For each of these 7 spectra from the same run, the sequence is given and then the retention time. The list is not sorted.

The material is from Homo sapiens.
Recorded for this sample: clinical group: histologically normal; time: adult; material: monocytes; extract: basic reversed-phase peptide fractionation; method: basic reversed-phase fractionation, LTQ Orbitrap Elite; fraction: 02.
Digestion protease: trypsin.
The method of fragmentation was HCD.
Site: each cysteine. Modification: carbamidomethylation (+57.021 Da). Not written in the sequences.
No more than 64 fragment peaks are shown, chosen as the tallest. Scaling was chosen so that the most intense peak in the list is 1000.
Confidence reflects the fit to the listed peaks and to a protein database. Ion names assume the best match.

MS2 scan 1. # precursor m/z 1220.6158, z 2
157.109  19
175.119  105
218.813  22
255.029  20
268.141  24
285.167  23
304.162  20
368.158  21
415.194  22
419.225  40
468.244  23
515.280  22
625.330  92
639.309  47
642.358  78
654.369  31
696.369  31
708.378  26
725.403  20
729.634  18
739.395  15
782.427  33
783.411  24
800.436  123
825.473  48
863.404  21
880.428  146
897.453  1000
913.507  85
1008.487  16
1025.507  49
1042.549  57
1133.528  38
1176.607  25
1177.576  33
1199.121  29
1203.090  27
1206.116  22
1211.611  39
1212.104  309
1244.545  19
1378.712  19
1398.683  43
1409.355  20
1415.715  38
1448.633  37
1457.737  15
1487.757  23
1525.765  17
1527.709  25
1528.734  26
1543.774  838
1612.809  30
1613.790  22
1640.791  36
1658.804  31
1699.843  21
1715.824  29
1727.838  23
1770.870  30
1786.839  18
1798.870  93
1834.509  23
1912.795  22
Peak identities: 175.119 y1 +R; 304.162 y2 +E; 642.358 y5 +PLQ; 913.507 y8 +SLA; 1042.549 y9 +E; 1415.715 y12 +PFE; 1543.774 y14 +GA; 1658.804 y15 +N[Deamidated]; 1715.824 y16 +G; 1786.839 y17 +A; 285.167 b2 +RQ; 654.369 b5 +QQL; 725.403 b6 +A; 782.427 b7 +G; 897.453 b8 +N[Deamidated]; 1025.507 b10 +GA; 1398.683 b13 +PFE; 1527.709 b14 +E; 1727.838 b16 +SL; 1798.870 b17 +A; 157.109 y1-H2O; 415.194 y3-NH3; 625.330 y5-NH3; 696.369 y6-NH3; 1525.765 y14-H2O; 1640.791 y15-H2O; 268.141 b2-NH3; 708.378 b6-NH3; 880.428 b8-NH3; 1008.487 b10-NH3; 1699.843 a16; 1770.870 a17; 1211.611 prec-H2O²⁺; 1212.104 prec-NH3²⁺; 468.244 internal PLQE
Interpretation: RQQQLAGN[Deamidated]GAPFEESLAPLQER
Estimated confidence: 99%
RT (min): 49.1

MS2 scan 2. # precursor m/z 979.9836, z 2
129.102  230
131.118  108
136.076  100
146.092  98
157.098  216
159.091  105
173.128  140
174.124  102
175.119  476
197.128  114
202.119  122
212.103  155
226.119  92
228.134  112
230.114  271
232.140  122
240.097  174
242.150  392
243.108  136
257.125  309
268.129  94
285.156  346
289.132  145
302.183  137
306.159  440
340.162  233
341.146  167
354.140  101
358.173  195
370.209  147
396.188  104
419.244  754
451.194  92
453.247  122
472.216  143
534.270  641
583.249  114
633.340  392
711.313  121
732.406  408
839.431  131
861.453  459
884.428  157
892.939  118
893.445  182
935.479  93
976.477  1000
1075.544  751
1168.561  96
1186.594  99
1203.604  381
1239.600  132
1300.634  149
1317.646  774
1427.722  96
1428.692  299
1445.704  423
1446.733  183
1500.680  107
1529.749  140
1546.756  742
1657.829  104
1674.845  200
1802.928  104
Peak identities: 175.119 y1 +R; 306.159 y2 +M; 419.244 y3 +I; 534.270 y4 +D; 633.340 y5 +V; 732.406 y6 +V; 861.453 y7 +E; 976.477 y8 +D; 1075.544 y9 +V; 1203.604 y10 +Q; 1317.646 y11 +N; 1445.704 y12 +Q; 1546.756 y13 +T; 157.098 b1 +[Carbamyl]-L; 285.156 b2 +Q; 884.428 b7; 289.132 y2-NH3; 1428.692 y12-NH3; 892.939 y15-H2O²⁺; 268.129 b2-NH3; 396.188 b3-NH3; 129.102 a1; 202.119 internal QT-CO; 212.103 internal QT-H2O; 228.134 internal QV; 230.114 internal QT; 243.108 internal QN; 257.125 internal QQ; 340.162 internal QQT-H2O; 358.173 internal QQT; 472.216 internal QTQN; 893.445 y15-H2O²⁺ iso1
Interpretation: [Carbamyl]-LQQTQNQVDEVVDIMR
Estimated confidence: 99%
RT (min): 71.1

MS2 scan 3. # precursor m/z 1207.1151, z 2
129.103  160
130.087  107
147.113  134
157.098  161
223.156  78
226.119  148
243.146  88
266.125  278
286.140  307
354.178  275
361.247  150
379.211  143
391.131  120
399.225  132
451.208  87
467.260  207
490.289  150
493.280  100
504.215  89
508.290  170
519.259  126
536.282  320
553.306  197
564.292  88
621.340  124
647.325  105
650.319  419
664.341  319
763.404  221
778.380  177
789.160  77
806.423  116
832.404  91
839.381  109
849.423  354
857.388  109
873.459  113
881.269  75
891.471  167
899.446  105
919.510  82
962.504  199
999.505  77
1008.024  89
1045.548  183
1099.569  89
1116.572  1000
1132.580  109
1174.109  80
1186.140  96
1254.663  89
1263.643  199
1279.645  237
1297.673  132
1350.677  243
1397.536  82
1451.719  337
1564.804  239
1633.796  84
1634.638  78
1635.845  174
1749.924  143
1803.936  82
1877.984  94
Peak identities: 147.113 y1 +K; 361.247 y3 +TL; 490.289 y4 +E; 650.319 y5 +C; 763.404 y6 +L; 891.471 y7 +Q; 1116.572 y9 +PQ; 1263.643 y10 +F; 1350.677 y11 +S; 1451.719 y12 +T; 1564.804 y13 +L; 1635.845 y14 +A; 157.098 b1 +[Carbamyl]-L; 286.140 b2 +E; 399.225 b3 +L; 536.282 b4 +H; 664.341 b5 +Q; 778.380 b6 +N; 849.423 b7 +A; 962.504 b8 +L; 1297.673 b11 +TSF; 130.087 y1-NH3; 873.459 y7-H2O; 999.505 y17-NH3²⁺; 647.325 b5-NH3; 832.404 b7-NH3; 1045.548 b9-H2O; 1132.580 b10-H2O; 1279.645 b11-H2O; 1633.796 b14-NH3; 129.103 a1; 508.290 a4; 226.119 internal PQ; 266.125 internal HQ; 354.178 internal PQQ; 379.211 internal LHQ; 391.131 internal CET; 451.208 internal HQNA; 467.260 internal PQQL; 504.215 internal LCET
Interpretation: [Carbamyl]-LELHQNALTSFPQQLCETLK
Estimated confidence: 99%
RT (min): 66.3

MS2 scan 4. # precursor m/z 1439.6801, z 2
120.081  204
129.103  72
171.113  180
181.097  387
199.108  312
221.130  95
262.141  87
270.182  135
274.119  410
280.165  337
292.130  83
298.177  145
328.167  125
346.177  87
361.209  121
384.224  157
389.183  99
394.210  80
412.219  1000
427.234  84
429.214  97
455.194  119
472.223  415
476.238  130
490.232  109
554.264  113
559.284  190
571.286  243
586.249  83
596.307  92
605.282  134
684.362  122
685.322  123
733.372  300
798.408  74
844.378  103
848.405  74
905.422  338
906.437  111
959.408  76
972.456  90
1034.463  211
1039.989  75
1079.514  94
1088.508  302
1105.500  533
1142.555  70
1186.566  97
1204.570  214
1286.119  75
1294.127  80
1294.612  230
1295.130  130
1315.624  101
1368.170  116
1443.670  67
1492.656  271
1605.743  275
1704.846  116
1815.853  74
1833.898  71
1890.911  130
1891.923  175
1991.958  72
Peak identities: 262.141 y2 +DK; 361.209 y3 +V; 476.238 y4 +D; 605.282 y5 +E; 733.372 y6 +K; 848.405 y7 +D; 905.422 y8 +G; 1034.463 y9 +E; 1105.500 y10 +A; 1204.570 y11 +V; 1492.656 y13 +CQ; 1605.743 y14 +I; 1890.911 y17 +GEV; 1991.958 y18 +T; 1039.989 y19²⁺ +S; 1088.508 y20²⁺ +P; 1294.127 y24²⁺; 292.130 b2 +[Carbamyl]-TF; 389.183 b3 +P; 490.232 b4 +T; 129.103 y1-H2O; 1186.566 y11-H2O; 1315.624 y12-NH3; 1815.853 y16-H2O; 1079.514 y20-H2O²⁺; 274.119 b2-H2O; 472.223 b4-H2O; 571.286 b5-H2O; 685.322 b6-H2O; 171.113 internal VA; 181.097 internal PT-H2O; 199.108 internal PT; 280.165 internal PTV-H2O; 298.177 internal PTV; 328.167 internal FPT-H2O; 346.177 internal FPT; 412.219 internal PTVN; 596.307 internal PTVNPS; 120.081 immonium F; 1891.923 y17 iso1
Interpretation: [Carbamyl]-TFPTVNPSTGEVICQVAEGDKEDVDK
Estimated confidence: 99%
RT (min): 57.6

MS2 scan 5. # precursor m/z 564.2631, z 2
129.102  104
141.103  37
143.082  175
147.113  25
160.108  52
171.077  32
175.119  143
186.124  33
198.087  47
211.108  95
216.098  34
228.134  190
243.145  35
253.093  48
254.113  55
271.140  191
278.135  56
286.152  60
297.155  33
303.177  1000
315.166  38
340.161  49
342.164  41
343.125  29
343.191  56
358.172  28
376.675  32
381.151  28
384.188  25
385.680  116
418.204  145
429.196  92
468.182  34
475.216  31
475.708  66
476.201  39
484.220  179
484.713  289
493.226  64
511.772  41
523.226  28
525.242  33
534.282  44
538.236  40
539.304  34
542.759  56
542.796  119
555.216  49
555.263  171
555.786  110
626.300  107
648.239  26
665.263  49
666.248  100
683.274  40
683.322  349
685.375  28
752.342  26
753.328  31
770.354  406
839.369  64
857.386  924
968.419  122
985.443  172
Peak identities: 175.119 y1 +R; 303.177 y2 +Q; 418.204 y3 +D; 555.263 y4 +H; 626.300 y5 +A; 683.322 y6 +G; 342.164 y6²⁺; 770.354 y7 +S; 385.680 y7²⁺; 857.386 y8 +S; 429.196 y8²⁺; 985.443 y9 +Q; 493.226 y9²⁺; 143.082 b1 +[Carbamyl]-V; 271.140 b2 +Q; 358.172 b3 +S; 286.152 y2-NH3; 538.236 y4-NH3; 752.342 y7-H2O; 753.328 y7-NH3; 376.675 y7-H2O²⁺; 839.369 y8-H2O; 968.419 y9-NH3; 484.713 y9-NH3²⁺; 254.113 b2-NH3; 340.161 b3-H2O; 484.220 b5-H2O; 243.145 a2; 198.087 internal QS-H2O; 216.098 internal QS; 253.093 internal HD; 381.151 internal HDQ
Interpretation: [Carbamyl]-VQSSGAHDQR
Estimated confidence: 99%
RT (min): 10.9

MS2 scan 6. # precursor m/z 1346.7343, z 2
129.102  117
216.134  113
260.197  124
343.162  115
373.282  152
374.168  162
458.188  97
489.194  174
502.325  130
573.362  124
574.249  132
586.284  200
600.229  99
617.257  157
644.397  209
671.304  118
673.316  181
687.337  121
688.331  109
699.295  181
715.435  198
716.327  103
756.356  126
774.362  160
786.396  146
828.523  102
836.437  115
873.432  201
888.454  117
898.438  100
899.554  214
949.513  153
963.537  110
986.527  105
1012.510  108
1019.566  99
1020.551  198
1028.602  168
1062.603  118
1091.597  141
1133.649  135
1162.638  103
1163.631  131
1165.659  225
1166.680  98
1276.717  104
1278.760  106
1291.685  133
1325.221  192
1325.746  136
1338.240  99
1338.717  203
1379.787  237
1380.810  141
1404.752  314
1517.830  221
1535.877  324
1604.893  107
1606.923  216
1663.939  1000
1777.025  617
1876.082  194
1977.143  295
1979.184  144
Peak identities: 260.197 y2 +LK; 373.282 y3 +L; 502.325 y4 +E; 573.362 y5 +A; 644.397 y6 +A; 715.435 y7 +A; 828.523 y8 +L; 899.554 y9 +A; 1028.602 y10 +E; 1165.659 y11 +H; 1278.760 y12 +L; 1379.787 y13 +T; 1535.877 y15 +GV; 1606.923 y16 +A; 1663.939 y17 +G; 1777.025 y18 +I; 1876.082 y19 +V; 1977.143 y20 +T; 374.168 b3 +[Carbamyl]-SKD; 489.194 b4 +D; 617.257 b5 +Q; 716.327 b6 +V; 129.102 y1-H2O; 600.229 b5-NH3; 699.295 b6-NH3; 898.438 b8-H2O; 1012.510 b9-NH3; 888.454 b17-H2O²⁺; 688.331 a6; 343.162 internal DQV; 458.188 internal DDQV
Interpretation: [Carbamyl]-SKDDQVTVIGAGVTLHEALAAAELLK
Estimated confidence: 99%
RT (min): 74.6

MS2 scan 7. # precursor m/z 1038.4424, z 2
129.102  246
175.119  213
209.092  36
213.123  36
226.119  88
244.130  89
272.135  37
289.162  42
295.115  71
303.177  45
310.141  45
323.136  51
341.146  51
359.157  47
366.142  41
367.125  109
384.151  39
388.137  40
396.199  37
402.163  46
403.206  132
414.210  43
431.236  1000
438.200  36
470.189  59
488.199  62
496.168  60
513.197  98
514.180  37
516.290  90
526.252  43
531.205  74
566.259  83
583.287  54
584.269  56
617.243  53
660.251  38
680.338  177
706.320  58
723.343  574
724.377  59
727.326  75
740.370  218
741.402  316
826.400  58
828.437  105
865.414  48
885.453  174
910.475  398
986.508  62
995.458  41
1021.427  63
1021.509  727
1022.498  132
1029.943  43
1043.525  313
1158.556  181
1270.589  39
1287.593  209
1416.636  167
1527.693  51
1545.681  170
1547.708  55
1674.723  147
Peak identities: 175.119 y1 +R; 289.162 y2 +N; 403.206 y3 +N; 516.290 y4 +L; 741.402 y6 +PQ; 828.437 y7 +S; 885.453 y8 +G; 986.508 y9 +T; 1043.525 y10 +G; 1158.556 y11 +D; 1287.593 y12 +E; 1416.636 y13 +E; 1545.681 y14 +E; 1674.723 y15 +E; 402.163 b3 +[Carbamyl]-DDK; 531.205 b4 +E; 660.251 b5 +E; 272.135 y2-NH3; 724.377 y6-NH3; 384.151 b3-H2O; 513.197 b4-H2O; 514.180 b4-NH3; 388.137 internal EEE
Interpretation: [Carbamyl]-DDKEEEEDGTGSPQLNNR
Estimated confidence: 99%
RT (min): 17.1